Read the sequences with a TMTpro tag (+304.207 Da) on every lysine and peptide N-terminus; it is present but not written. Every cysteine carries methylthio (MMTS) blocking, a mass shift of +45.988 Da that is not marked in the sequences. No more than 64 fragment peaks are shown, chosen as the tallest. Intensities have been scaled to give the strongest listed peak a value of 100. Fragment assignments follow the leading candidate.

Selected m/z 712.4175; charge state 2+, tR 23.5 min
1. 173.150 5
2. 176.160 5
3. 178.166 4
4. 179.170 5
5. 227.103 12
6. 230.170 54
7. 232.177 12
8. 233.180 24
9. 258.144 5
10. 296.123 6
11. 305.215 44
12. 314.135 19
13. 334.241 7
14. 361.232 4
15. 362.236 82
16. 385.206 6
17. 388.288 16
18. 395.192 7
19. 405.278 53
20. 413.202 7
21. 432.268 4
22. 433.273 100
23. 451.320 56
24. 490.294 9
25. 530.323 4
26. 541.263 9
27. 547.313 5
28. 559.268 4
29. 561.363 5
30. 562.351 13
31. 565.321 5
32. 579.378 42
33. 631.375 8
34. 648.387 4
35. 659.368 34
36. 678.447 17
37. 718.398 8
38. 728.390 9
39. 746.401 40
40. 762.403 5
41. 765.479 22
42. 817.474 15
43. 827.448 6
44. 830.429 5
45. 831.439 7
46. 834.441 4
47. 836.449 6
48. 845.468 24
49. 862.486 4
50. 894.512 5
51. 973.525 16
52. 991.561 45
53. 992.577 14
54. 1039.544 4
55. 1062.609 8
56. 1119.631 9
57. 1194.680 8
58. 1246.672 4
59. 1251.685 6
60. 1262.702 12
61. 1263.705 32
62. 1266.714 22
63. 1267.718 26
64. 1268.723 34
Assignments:
mz,ion
227.103,internal-PE
296.123,internal-PES-H2O
305.215,intact tag
314.135,internal-PES
334.241,a1
362.236,b1
405.278,a2
413.202,internal-PESV
433.273,b2
451.320,y1
530.323,b3
541.263,internal-PESVQ
562.351,y2-NH3
579.378,y2
631.375,a4
659.368,b4
678.447,y3
728.390,b5-H2O
746.401,b5
765.479,y4
817.474,a6
845.468,b6
973.525,b7
1062.609,y7
Proposed peptide: GAPESVQK (99%)
Mods: only the fixed ones | Formula: C50[13C]14H108N12[15N]4O19 | Monoisotopic mass: 1422.8328 Da | Precursor error: -8.7 ppm | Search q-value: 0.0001 | Source protein: Far upstream element-binding protein 2 (KHSRP, Q92945) | Protein's organism: Homo sapiens | Precursor neutral mass: 1422.820 Da | Order taken from the database: none

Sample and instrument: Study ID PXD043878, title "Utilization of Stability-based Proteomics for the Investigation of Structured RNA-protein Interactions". Sample from Homo sapiens. The enzyme used for digestion was trypsin. These are HCD spectra acquired on Orbitrap Exploris 480.